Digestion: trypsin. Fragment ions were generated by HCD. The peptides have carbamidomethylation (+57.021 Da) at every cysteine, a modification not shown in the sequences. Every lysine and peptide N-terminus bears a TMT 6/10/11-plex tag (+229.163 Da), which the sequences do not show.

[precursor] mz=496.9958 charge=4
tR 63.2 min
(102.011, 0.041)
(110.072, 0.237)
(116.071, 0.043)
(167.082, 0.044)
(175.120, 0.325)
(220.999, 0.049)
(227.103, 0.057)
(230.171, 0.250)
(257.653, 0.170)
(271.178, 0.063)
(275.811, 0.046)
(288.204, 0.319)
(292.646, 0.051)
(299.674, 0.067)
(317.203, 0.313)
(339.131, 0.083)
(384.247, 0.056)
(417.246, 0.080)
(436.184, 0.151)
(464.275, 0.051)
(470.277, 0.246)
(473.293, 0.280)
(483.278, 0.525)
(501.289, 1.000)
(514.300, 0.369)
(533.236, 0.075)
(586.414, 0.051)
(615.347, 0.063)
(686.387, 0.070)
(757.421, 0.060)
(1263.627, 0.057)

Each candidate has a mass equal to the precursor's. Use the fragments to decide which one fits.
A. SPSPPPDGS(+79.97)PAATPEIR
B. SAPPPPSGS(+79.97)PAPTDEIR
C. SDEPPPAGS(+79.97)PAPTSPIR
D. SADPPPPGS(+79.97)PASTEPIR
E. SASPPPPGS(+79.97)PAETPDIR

A, SPSPPPDGS(+79.97)PAATPEIR.

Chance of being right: 98%
Annotation: 175.120 (y1); 227.103 (internal-PE); 230.171 (tag ion); 257.653 (y4++); 271.178 (y2-NH3); 288.204 (y2); 317.203 (b1); 417.246 (y3); 473.293 (a3); 483.278 (b3-H2O); 501.289 (b3); 514.300 (y4); 615.347 (y5); 686.387 (y6); 757.421 (y7)